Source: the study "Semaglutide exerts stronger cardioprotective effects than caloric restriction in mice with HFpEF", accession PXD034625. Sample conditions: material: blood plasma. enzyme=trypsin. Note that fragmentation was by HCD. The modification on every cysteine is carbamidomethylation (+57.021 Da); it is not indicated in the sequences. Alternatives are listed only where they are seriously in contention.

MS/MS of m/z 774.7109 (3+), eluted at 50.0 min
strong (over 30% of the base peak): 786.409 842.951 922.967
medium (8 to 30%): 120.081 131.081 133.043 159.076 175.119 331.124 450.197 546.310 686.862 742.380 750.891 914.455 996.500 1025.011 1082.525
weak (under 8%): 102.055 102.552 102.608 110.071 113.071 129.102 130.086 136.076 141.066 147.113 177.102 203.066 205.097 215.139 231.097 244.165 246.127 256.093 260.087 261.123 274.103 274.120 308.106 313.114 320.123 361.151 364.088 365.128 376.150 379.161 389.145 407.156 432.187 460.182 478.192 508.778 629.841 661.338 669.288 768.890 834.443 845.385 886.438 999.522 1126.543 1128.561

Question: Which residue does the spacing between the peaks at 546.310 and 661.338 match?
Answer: Observed 115.028, residue mass 115.027, matched to aspartate (D).

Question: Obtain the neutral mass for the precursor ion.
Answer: 2321.111 Da, i.e. (m/z − 1.00728) × 3.

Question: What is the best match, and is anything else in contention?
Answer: {"ASDGFCIAQNIELIEDSQRR": "confident"}

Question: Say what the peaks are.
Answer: 922.967: y15++; 786.409: y13++; 842.951: y14++; 1025.011: y17++; 120.081: Imm-F; 750.891: y12++; 1082.525: y18++; 996.500: y16++; 546.310: y4; 175.119: y1; 686.862: y11++; 131.081: a2; 742.380: y12-NH3++; 450.197: a5; 914.455: y15-NH3++; 159.076: b2; 133.043: Imm-C(cam); 331.124: b4; 256.093: b3-H2O; 260.087: internal SDG; 508.778: y8++; 246.127: internal CI-CO; 141.066: b2-H2O; 1128.561: y9-NH3; 177.102: internal GF-CO; 274.120: internal CI; 320.123: internal DGF; 102.055: Imm-E; 999.522: y8-NH3; 308.106: internal FC; 274.103: b3; 886.438: y7-NH3; 460.182: b5-H2O; 834.443: y14-NH3++; 629.841: y10++; 661.338: y5; 365.128: internal GFC; 407.156: internal SDGF; 313.114: b4-H2O; 205.097: internal GF; 478.192: b5; 203.066: internal SD

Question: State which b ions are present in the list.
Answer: b2, b3, b4 and b5.

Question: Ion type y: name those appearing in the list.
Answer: y1, y4, y5, y8, y10, y11, y12, y13, y14, y15, y16, y17 and y18.

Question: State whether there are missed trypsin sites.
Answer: Count: 1. Location: after R19.